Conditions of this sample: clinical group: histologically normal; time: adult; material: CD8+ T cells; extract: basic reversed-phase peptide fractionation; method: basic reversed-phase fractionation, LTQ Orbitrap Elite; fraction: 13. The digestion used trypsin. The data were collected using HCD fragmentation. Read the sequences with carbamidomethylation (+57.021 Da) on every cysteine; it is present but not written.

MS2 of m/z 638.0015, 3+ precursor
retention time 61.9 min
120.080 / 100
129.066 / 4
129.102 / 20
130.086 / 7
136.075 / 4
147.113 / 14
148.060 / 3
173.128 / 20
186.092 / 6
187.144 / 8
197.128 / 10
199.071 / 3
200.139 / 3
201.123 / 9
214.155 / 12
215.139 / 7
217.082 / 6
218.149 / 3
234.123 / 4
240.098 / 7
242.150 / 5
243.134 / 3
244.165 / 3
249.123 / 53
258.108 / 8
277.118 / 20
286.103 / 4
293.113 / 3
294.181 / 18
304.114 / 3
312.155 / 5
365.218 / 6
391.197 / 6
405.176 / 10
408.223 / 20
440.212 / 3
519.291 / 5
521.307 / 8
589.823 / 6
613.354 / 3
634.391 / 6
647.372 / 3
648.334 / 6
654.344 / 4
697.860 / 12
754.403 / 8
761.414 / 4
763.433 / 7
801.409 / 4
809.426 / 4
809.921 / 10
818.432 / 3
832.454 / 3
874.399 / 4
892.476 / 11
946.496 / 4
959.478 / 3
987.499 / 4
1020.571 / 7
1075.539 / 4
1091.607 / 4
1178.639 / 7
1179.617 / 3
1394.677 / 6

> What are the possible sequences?
FEQLSESAKEELINFK (confidence 90%)

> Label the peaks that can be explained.
- immonium F, 120.08
- a2, 249.12
- y3, 408.22
- y1-H2O, 129.10
- b2, 277.12
- int LS-CO, 173.13
- y2, 294.18
- y1, 147.11
- int QL-CO, 214.16
- y12²⁺, 697.86
- y7, 892.48
- y14-NH3²⁺, 809.92
- b3, 405.18
- int LS, 201.12
- y4, 521.31
- int EQ, 258.11
- y13²⁺, 754.40
- int EQ-H2O, 240.10
- int EL-CO, 215.14
- y6, 763.43
- y1-NH3, 130.09
- y8, 1020.57
- y10, 1178.64
- y3-NH3, 391.20
- int SE, 217.08
- y5, 634.39
- y10²⁺, 589.82
- int QL, 242.15
- y14-H2O²⁺, 809.43
- y9, 1091.61
- b8-H2O, 874.40
- int SES-H2O, 286.10
- y11²⁺, 654.34
- int SES, 304.11
- y14²⁺, 818.43
- int SE-H2O, 199.07
- int EL, 243.13
- int AK, 200.14

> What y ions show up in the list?
y1, y2, y3, y4, y5, y6, y7, y8, y9, y10, y11, y12, y13 and y14.

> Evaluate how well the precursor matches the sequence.
Calc. m/z 637.9948, error +10.5 ppm.

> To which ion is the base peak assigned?
m/z 120.080 is assigned as immonium F, that is, the immonium ion of phenylalanine.